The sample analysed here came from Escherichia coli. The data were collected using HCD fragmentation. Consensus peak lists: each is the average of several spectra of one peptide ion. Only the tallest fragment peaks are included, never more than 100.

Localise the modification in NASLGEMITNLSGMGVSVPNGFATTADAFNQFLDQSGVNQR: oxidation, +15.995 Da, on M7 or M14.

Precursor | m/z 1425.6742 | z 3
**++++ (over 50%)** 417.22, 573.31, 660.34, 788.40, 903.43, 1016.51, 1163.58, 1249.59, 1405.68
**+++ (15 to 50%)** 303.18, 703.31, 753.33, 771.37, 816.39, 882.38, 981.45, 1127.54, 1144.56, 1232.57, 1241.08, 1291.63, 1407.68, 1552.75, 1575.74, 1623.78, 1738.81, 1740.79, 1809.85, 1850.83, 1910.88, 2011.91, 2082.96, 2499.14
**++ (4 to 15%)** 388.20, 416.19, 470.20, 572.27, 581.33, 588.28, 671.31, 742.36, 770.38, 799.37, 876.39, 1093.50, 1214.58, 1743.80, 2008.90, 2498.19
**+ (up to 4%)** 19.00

Site assignment: M14 (NASLGEMITNLSGM[+15.9949]GVSVPNGFATTADAFNQFLDQSGVNQR). The observation of b7 at 703.31, b8 at 816.39 and b11 at 1144.56 is consistent with M14 and inconsistent with M7.

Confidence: confident
Peak assignments: {"303.18": "y2", "416.19": "int. PNGF", "417.22": "y3", "572.27": "b6", "573.31": "y5", "588.28": "int. PNGFAT", "660.34": "y6", "703.31": "b7", "770.38": "y7-H2O", "771.37": "y7-NH3", "788.40": "y7", "799.37": "b8-NH3", "816.39": "b8", "903.43": "y8", "1016.51": "y9", "1127.54": "b11-NH3", "1144.56": "b11", "1163.58": "y10", "1214.58": "b12-NH3", "1241.08": "y23-NH3++", "1249.59": "y23++", "1291.63": "y11", "1405.68": "y12", "1552.75": "y13", "1623.78": "y14", "1738.81": "y15", "1809.85": "y16", "1910.88": "y17", "2082.96": "y19", "2498.19": "y23"}